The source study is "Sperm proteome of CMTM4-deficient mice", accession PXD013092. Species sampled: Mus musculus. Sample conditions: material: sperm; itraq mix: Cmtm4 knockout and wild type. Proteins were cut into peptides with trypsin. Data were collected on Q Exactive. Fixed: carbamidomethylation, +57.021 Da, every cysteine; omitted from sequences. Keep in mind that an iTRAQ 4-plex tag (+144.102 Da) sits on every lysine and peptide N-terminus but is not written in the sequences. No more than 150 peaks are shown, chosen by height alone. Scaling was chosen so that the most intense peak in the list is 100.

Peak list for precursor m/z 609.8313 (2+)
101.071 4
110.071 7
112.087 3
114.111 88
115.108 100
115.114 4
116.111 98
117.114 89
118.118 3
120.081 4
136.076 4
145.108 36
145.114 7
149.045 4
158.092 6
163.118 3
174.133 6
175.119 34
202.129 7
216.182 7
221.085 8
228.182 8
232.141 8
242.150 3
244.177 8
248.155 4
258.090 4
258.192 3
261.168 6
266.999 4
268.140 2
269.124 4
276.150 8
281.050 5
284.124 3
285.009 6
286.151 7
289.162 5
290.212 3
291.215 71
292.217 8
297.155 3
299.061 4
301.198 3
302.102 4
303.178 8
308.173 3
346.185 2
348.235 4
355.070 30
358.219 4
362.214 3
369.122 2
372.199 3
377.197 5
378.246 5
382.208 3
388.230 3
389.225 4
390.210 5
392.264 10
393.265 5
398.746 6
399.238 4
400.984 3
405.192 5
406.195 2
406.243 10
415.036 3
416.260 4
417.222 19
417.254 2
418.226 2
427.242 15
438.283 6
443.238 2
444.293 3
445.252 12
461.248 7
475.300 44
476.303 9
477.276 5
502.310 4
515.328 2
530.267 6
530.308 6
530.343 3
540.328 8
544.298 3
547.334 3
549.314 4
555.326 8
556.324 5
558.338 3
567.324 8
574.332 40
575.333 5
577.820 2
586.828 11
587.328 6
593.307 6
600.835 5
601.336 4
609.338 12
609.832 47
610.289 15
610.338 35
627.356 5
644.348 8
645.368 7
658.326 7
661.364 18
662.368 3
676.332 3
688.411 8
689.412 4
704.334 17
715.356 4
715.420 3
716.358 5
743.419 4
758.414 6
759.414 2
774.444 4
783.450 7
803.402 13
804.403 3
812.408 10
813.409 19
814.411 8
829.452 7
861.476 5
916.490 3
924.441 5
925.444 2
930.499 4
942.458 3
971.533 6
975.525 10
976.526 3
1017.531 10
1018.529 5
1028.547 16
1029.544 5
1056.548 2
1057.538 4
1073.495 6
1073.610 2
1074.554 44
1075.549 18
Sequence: GSTAS[Formyl]QVLQR
Confidence in the match: 80%
Labelled peaks: imm Q at 101.071 | imm R-NH3 at 112.087 | tag reporter at 114.111 | tag reporter at 115.108 | tag reporter at 115.114 | tag reporter at 116.111 | tag reporter at 117.114 | tag reporter iso1 at 118.118 | whole tag at 145.108 | y1-NH3 at 158.092 | a1 at 174.133 | y1 at 175.119 | b1 at 202.129 | a2 at 261.168 | y2-NH3 at 286.151 | b2 at 289.162 | y2 at 303.178 | a3 at 362.214 | b3-H2O at 372.199 | b3 at 390.210 | y3-NH3 at 399.238 | y3 at 416.260 | b4-H2O at 443.238 | b4 at 461.248 | y4 at 515.328 | p++ at 609.832 | p++ iso1 at 610.338 | b6 at 704.334 | y6 at 758.414 | y6 iso1 at 759.414 | b7 at 803.402 | b7 iso1 at 804.403 | y7 at 829.452 | b8 at 916.490 | y8 at 930.499 | y9 at 1017.531 | y9 iso1 at 1018.529